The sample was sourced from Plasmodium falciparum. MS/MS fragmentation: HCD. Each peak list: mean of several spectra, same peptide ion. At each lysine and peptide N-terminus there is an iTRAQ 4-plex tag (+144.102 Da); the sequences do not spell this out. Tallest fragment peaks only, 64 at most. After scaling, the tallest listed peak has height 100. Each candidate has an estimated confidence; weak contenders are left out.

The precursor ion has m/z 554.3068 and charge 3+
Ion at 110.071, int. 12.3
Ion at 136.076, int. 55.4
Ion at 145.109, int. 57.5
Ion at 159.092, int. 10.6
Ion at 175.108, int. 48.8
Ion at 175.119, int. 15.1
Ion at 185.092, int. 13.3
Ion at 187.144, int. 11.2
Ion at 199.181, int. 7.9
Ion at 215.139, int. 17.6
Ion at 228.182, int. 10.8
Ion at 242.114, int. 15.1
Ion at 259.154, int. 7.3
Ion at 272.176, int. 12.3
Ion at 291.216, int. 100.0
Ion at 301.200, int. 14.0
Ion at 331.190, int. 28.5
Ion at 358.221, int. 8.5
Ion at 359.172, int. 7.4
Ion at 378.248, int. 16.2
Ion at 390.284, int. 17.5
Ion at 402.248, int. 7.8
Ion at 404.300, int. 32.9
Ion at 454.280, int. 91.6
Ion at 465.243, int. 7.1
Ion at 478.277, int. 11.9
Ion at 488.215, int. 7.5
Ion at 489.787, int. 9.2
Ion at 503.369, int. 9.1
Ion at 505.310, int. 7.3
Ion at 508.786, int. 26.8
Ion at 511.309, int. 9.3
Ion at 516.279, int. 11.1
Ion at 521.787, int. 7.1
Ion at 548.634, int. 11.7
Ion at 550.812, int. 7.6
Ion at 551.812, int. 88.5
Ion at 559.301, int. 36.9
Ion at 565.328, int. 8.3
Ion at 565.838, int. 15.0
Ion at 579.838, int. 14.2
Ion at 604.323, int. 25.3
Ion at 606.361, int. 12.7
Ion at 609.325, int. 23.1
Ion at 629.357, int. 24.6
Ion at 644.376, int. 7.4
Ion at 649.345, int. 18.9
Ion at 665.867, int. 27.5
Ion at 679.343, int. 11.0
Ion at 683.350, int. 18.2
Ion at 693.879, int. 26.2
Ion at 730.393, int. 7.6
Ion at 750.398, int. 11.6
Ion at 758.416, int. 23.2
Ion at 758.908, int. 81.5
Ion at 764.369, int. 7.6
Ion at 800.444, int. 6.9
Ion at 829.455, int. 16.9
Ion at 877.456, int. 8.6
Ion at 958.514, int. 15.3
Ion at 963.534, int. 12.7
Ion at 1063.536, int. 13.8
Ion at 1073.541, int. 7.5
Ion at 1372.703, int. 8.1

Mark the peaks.
y1+ = 291.22; y2+ = 454.28; y4+ = 683.35; y5++ = 478.28; y6++ = 551.81; y7++ = 609.33; y8++ = 665.87; b1+ = 331.19; b3+ = 559.30; b5++ = 489.79; b7++ = 604.32; precursor-NH3+++ = 548.63; int DFKN = 649.35; immonium Y = 136.08; immonium W = 159.09; whole tag = 145.11

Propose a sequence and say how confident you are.
1. WIDFKNDYK (very strong)

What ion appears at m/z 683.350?
m/z 683.350 is assigned as y4+, that is, the last 4 residues (NDYK), charge 1+.

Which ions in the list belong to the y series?
y1, y2, y4, y5, y6, y7 and y8.